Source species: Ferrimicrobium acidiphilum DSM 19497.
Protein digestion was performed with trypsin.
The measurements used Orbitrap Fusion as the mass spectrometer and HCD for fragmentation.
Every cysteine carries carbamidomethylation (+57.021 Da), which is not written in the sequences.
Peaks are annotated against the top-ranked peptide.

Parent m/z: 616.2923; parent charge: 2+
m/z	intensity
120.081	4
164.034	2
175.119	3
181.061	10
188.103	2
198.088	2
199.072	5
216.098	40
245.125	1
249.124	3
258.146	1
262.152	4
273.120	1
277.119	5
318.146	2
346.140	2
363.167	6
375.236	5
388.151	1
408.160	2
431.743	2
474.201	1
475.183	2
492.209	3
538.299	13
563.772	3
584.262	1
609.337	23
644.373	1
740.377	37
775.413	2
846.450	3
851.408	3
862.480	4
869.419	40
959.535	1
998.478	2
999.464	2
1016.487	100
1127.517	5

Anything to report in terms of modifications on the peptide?
The answer is no.

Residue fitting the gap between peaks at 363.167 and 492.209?
Gap of 129.042 observed, consistent with residue mass 129.043 for glutamate (E).

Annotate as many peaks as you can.
y1 at 175.119, y2 at 262.152, y3 at 375.236, y4 at 538.299, y5 at 609.337, y6 at 740.377, y7 at 869.419, y8 at 1016.487, b2 at 216.098, b3 at 363.167, b4 at 492.209, y2-NH3 at 245.125, y7-H2O at 851.408, y8-H2O at 998.478, y8-NH3 at 999.464, y9-NH3 at 1127.517, y9-H2O++ at 563.772, b2-H2O at 198.088, b2-NH3 at 199.072, b3-NH3 at 346.140, b4-H2O at 474.201, b4-NH3 at 475.183, a2 at 188.103, int. FE-CO at 249.124, int. FE at 277.119, int. FEM at 408.160, imm(F) at 120.081

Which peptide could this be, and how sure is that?
1. SQFEMAYLSR (confidence 99%)

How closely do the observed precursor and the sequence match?
Taking 616.2924 as the calculated m/z, the error equals -0.2 ppm.